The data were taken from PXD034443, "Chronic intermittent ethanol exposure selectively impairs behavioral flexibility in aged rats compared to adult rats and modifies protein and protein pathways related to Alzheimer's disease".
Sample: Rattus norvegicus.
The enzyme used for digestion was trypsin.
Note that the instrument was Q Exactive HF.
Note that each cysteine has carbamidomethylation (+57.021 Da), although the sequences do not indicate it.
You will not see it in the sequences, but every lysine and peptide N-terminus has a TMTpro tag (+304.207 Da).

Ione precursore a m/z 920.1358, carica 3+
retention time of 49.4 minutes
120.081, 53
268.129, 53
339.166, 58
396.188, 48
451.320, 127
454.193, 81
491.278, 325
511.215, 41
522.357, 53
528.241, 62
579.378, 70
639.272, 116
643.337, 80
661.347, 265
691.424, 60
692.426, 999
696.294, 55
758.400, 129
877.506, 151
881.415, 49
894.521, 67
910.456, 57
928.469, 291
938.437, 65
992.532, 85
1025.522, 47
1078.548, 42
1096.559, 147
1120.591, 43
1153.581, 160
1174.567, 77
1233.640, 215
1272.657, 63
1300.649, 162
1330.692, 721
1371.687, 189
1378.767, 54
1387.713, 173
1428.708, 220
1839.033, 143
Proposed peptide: GEP(+15.99)GPP(+15.99)GPAGFAGPP(+15.99)GADGQP(+15.99)GAK
P(correct): 75%
Peaks accounted for: 451.320 [y1 +K]; 522.357 [y2 +A]; 579.378 [y3 +G]; 692.426 [y4 +P(+15.99)]; 877.506 [y6 +GQ]; 992.532 [y7 +D]; 1120.591 [y9 +GA]; 1233.640 [y10 +P(+15.99)]; 1330.692 [y11 +P]; 1387.713 [y12 +G]; 491.278 [b2 +GE]; 661.347 [b4 +P(+15.99)G]; 758.400 [b5 +P]; 928.469 [b7 +P(+15.99)G]; 1025.522 [b8 +P]; 1096.559 [b9 +A]; 1153.581 [b10 +G]; 1300.649 [b11 +F]; 1371.687 [b12 +A]; 1428.708 [b13 +G]; 643.337 [b4-H2O]; 910.456 [b7-H2O]; 1078.548 [b9-H2O]; 1272.657 [a11]; 268.129 [internal P(+15.99)GP]; 339.166 [internal P(+15.99)GPA]; 396.188 [internal P(+15.99)GPAG]; 454.193 [internal PP(+15.99)GAD]; 511.215 [internal PP(+15.99)GADG]; 120.081 [imm. F]